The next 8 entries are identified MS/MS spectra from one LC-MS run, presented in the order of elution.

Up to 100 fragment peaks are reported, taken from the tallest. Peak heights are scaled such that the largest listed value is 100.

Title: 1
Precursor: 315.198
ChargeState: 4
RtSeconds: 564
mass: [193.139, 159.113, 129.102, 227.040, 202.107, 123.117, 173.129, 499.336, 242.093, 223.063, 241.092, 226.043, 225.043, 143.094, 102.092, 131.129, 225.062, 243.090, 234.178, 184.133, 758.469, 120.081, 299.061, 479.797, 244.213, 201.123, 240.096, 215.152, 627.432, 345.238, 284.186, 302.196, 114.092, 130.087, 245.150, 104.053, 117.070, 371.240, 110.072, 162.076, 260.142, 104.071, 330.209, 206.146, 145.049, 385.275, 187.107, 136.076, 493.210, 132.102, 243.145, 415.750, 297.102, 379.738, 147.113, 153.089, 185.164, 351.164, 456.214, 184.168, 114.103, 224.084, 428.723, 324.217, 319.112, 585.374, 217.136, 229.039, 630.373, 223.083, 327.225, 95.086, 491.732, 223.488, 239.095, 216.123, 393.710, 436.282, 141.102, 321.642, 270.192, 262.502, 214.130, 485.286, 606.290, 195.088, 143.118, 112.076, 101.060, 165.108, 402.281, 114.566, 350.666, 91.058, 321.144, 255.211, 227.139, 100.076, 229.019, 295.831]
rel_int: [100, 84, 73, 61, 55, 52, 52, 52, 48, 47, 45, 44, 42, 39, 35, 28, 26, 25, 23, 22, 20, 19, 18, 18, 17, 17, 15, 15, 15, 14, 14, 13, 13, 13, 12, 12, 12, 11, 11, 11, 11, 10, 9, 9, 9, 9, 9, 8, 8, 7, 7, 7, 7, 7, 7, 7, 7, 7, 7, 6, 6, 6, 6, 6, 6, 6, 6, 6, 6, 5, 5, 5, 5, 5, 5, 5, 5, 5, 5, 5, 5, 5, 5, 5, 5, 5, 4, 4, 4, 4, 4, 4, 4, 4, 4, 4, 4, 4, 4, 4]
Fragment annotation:
147.113: y1
402.281: y3
499.336: y4
627.432: y5
758.469: y6
379.738: y6(2+)
436.282: y7(2+)
479.797: y8(2+)
187.107: b2
129.102: y1-H2O
130.087: y1-NH3
159.113: a2
104.053: imm. M
Peptide call: SVISIMKPVRK (high)
Monoisotopic mass: 1256.7639 Da | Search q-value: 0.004 | Observed mass: 1256.763 Da

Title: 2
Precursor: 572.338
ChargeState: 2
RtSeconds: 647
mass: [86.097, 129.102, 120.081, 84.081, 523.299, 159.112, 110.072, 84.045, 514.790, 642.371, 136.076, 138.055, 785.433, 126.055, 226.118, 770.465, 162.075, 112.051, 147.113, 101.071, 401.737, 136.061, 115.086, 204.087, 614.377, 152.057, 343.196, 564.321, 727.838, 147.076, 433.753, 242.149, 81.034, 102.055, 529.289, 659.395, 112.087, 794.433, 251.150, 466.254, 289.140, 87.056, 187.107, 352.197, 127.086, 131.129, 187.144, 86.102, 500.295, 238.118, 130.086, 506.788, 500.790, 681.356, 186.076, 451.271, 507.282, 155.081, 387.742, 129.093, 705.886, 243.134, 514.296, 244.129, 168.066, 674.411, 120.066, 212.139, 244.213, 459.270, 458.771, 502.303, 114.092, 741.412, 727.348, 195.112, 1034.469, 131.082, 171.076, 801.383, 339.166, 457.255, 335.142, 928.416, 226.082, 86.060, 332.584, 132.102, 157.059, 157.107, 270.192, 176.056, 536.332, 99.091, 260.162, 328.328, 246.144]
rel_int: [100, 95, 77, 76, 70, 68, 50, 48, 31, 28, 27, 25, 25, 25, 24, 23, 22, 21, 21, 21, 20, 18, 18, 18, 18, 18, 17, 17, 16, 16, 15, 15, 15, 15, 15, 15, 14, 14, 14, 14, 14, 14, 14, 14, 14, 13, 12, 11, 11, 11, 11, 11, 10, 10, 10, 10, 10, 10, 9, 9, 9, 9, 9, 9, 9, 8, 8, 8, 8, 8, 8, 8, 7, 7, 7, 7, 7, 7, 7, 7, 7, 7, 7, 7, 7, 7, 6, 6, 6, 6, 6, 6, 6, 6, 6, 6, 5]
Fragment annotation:
132.102: y1
260.162: y2
502.303: y4
270.192: b2
529.289: b4
642.371: b5
770.465: b6
506.788: b8(2+)
114.092: y1-H2O
242.149: y2-H2O
243.134: y2-NH3
433.753: b7-H2O(2+)
614.377: a5
84.045: imm. Q-NH3
84.081: imm. K-NH3
86.097: imm. L/I
87.056: imm. N
101.071: imm. Q
112.087: imm. R-NH3
Peptide call: RLMQIKNQI (fairly high)
Monoisotopic mass: 1142.6594 Da | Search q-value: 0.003 | Observed mass: 1142.661 Da

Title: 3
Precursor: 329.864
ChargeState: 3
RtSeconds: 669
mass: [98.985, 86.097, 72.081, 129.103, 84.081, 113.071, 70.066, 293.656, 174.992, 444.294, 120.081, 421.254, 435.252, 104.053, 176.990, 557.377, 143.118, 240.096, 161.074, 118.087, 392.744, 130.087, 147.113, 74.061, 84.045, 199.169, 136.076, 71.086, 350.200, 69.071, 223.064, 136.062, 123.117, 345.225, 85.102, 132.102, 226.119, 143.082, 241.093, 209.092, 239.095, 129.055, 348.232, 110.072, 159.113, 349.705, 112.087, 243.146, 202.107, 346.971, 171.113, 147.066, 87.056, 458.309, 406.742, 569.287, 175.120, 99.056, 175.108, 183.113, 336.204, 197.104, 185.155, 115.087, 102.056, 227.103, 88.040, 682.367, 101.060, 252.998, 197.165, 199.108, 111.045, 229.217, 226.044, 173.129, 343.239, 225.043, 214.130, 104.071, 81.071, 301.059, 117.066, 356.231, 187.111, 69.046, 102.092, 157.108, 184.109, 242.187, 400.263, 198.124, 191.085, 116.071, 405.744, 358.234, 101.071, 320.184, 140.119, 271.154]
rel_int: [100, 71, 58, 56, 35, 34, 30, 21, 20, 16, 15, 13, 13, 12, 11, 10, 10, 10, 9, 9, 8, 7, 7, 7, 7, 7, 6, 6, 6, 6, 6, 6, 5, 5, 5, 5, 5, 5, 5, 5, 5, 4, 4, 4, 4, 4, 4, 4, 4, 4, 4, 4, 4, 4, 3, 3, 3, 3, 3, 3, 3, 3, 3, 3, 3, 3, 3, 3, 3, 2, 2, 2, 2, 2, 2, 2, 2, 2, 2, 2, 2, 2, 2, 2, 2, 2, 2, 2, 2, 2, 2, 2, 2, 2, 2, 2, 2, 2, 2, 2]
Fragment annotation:
118.087: y1
444.294: y4
557.377: y5
343.239: y6(2+)
400.263: y7(2+)
161.074: a2
356.231: int NKI
72.081: imm. V
84.081: imm. K-NH3
86.097: imm. L/I
87.056: imm. N
104.053: imm. M
112.087: imm. R-NH3
Peptide call: GMNKIGLRV (fairly high)
Monoisotopic mass: 986.5695 Da | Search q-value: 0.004 | Observed mass: 986.570 Da

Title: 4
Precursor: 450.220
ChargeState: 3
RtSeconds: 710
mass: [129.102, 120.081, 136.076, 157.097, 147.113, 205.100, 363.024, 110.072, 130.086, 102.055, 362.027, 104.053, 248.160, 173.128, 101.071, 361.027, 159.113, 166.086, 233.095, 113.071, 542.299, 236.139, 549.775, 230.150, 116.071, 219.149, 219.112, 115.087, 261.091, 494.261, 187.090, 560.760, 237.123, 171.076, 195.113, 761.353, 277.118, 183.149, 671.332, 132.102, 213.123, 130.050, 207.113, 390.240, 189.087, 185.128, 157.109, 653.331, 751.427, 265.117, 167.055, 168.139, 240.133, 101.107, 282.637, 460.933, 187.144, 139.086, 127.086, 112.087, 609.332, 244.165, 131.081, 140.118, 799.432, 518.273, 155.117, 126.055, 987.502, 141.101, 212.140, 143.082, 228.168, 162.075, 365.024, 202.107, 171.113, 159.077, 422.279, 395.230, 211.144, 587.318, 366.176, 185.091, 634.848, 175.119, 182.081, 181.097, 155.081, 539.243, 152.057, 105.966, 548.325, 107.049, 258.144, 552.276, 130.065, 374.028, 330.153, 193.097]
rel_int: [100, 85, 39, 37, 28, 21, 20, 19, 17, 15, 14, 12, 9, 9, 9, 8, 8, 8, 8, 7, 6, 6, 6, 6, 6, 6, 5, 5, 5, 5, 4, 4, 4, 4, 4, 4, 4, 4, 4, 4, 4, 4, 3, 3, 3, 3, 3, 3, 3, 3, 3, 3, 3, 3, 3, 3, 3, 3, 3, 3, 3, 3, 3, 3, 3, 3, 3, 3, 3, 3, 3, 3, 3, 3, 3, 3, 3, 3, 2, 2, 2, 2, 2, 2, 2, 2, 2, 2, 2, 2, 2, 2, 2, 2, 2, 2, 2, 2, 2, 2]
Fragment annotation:
147.113: y1
248.160: y2
395.230: y3
542.299: y4
671.332: y5
799.432: y6
987.502: y8
494.261: y8(2+)
233.095: b2
129.102: y1-H2O
130.086: y1-NH3
230.150: y2-H2O
116.071: y2-NH3(2+)
653.331: y5-H2O
549.775: y9-H2O(2+)
205.100: a2
101.107: imm. K
102.055: imm. E
104.053: imm. M
120.081: imm. F
Peptide call: TMESTKEFFTK (high)
Monoisotopic mass: 1347.6381 Da | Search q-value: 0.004 | Observed mass: 1347.638 Da

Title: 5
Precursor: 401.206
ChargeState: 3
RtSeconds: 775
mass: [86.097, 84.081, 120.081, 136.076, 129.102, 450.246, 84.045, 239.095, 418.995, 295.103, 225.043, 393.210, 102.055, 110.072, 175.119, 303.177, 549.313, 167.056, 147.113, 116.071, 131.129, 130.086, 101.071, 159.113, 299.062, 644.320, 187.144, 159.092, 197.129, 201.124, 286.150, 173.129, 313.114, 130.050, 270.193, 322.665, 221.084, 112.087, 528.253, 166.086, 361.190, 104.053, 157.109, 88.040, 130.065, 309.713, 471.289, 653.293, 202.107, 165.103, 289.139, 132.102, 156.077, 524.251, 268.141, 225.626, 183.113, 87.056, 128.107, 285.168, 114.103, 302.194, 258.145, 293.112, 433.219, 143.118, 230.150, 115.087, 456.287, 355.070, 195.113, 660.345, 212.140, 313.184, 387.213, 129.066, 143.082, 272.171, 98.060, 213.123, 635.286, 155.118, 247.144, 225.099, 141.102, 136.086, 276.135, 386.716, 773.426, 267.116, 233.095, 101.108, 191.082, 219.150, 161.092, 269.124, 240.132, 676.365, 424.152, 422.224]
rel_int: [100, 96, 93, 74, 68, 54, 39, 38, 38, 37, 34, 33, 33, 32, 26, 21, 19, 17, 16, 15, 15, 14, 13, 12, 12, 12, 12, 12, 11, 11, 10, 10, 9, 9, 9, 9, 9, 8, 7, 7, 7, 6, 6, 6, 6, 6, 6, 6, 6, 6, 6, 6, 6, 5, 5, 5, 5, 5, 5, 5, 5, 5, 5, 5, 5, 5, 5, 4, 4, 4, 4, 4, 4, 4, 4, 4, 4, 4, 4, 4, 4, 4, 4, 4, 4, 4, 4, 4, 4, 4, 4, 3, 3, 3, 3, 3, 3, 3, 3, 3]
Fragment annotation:
175.119: y1
303.177: y2
450.246: y3
225.626: y3(2+)
549.313: y4
230.150: b2
361.190: b3
524.251: b4
653.293: b5
157.109: y1-H2O
285.168: y2-H2O
286.150: y2-NH3
433.219: y3-NH3
660.345: y5-H2O
528.253: y8-H2O(2+)
212.140: b2-H2O
213.123: b2-NH3
635.286: b5-H2O
101.108: a1
424.152: int MYE
84.045: imm. E-H2O
84.081: imm. K-NH3
101.071: imm. Q
102.055: imm. E
104.053: imm. M
112.087: imm. R-NH3
120.081: imm. F
136.076: imm. Y
Peptide call: KTMYEVFQR (high)
Monoisotopic mass: 1200.5961 Da | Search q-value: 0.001 | Observed mass: 1200.596 Da

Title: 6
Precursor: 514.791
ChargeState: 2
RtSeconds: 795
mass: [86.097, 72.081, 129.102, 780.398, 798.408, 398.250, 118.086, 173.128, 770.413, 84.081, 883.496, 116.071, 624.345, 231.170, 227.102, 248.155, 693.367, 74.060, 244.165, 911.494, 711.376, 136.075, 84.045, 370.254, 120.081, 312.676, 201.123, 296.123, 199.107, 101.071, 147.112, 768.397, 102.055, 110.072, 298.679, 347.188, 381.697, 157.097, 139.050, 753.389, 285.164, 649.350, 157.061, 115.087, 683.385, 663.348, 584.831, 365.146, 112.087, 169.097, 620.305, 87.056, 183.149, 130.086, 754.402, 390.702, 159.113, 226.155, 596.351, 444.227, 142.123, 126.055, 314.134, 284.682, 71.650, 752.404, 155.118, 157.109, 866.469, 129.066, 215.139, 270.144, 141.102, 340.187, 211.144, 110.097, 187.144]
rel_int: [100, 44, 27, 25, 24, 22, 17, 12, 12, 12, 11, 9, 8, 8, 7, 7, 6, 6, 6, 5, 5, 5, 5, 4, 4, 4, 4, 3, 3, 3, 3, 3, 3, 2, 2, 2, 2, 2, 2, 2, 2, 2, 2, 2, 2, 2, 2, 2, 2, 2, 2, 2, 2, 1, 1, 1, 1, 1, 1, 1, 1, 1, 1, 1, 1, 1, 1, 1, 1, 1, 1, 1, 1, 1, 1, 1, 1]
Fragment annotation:
118.086: y1
231.170: y2
285.164: b2
398.250: b3
248.155: b4(2+)
624.345: b5
312.676: b5(2+)
711.376: b6
798.408: b7
911.494: b8
693.367: b6-H2O
347.188: b6-H2O(2+)
780.398: b7-H2O
390.702: b7-H2O(2+)
370.254: a3
596.351: a5
683.385: a6
770.413: a7
883.496: a8
173.128: int SL-CO
183.149: int LP-CO
199.107: int PE-CO
201.123: int SL
211.144: int LP
227.102: int PE
296.123: int PES-H2O
314.134: int PES
340.187: int LPE
72.081: imm. V
84.045: imm. E-H2O
86.097: imm. L/I
101.071: imm. Q
102.055: imm. E
112.087: imm. R-NH3
Peptide call: RQLPESSLV (high)
Monoisotopic mass: 1027.5662 Da | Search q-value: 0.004 | Observed mass: 1027.567 Da

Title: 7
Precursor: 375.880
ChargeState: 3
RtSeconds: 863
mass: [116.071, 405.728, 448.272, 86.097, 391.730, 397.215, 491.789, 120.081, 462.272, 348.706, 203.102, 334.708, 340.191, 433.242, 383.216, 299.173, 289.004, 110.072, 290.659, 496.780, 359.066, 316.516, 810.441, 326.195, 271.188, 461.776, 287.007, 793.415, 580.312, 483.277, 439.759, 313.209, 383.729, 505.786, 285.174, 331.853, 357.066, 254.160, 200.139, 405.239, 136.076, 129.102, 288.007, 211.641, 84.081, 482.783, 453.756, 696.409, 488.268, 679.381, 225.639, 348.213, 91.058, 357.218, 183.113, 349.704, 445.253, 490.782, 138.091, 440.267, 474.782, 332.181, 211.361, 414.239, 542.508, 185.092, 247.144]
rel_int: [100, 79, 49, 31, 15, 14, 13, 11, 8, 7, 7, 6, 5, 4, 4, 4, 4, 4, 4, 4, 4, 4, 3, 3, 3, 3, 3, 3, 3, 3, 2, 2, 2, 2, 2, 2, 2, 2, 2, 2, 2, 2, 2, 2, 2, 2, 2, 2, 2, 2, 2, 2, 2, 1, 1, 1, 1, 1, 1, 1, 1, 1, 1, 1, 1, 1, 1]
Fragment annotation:
116.071: y1
203.102: y2
313.209: b2
225.639: b3(2+)
299.173: b4(2+)
696.409: b5
348.706: b5(2+)
810.441: b6
405.728: b6(2+)
462.272: b7(2+)
505.786: b8(2+)
185.092: y2-H2O
433.242: b3-NH3
580.312: b4-NH3
290.659: b4-NH3(2+)
679.381: b5-NH3
340.191: b5-NH3(2+)
793.415: b6-NH3
397.215: b6-NH3(2+)
453.756: b7-NH3(2+)
496.780: b8-H2O(2+)
247.144: int FV
86.097: imm. L/I
110.072: imm. H
120.081: imm. F
Peptide call: RRHFVNLSP (high)
Monoisotopic mass: 1124.6203 Da | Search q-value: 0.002 | Observed mass: 1124.618 Da

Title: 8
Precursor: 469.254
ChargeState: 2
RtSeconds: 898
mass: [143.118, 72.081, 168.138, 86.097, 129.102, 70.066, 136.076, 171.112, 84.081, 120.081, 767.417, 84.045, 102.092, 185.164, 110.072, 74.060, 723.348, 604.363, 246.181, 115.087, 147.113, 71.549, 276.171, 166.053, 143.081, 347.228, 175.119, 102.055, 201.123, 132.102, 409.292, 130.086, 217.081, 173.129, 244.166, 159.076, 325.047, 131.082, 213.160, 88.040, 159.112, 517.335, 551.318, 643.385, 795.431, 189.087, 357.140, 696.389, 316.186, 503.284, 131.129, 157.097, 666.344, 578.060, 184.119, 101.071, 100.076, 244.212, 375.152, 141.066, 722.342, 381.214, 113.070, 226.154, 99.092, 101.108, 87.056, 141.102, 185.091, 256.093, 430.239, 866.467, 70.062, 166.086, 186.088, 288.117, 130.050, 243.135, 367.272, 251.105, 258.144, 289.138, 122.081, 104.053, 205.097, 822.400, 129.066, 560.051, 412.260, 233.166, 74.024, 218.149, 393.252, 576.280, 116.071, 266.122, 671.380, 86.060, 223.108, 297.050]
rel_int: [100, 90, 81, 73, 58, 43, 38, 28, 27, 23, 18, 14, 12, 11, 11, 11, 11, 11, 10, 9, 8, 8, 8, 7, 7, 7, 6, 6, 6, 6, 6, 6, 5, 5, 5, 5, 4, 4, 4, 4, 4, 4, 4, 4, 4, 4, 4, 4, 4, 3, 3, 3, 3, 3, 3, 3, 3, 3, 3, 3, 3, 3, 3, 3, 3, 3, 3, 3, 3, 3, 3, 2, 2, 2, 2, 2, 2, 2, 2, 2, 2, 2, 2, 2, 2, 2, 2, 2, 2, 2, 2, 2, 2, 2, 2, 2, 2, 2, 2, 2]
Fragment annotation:
246.181: y2
393.252: y3
551.318: y5
666.344: y6
866.467: y8
171.112: b2
100.076: y1-H2O
143.118: a2
244.166: a3
288.117: int TDA
375.152: int TDAS
72.081: imm. V
74.060: imm. T
84.081: imm. K-NH3
88.040: imm. D
101.108: imm. K
120.081: imm. F
Peptide call: AVTDASFKV (fairly high)
Monoisotopic mass: 936.4916 Da | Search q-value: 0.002 | Observed mass: 936.493 Da

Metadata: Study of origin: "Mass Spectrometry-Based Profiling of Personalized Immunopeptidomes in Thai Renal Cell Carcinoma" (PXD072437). Sample species: Homo sapiens. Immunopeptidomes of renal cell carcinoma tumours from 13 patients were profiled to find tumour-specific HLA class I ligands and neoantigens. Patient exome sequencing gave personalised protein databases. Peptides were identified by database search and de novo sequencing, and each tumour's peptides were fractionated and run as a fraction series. Recorded for this sample: material: kidney tumour tissue; clinical group: renal cell carcinoma; extract: HLA class I immunopeptides (W6/32 immunoprecipitation); fraction: 2. Measurement was carried out with no protease digestion. Data were collected on Q Exactive HF.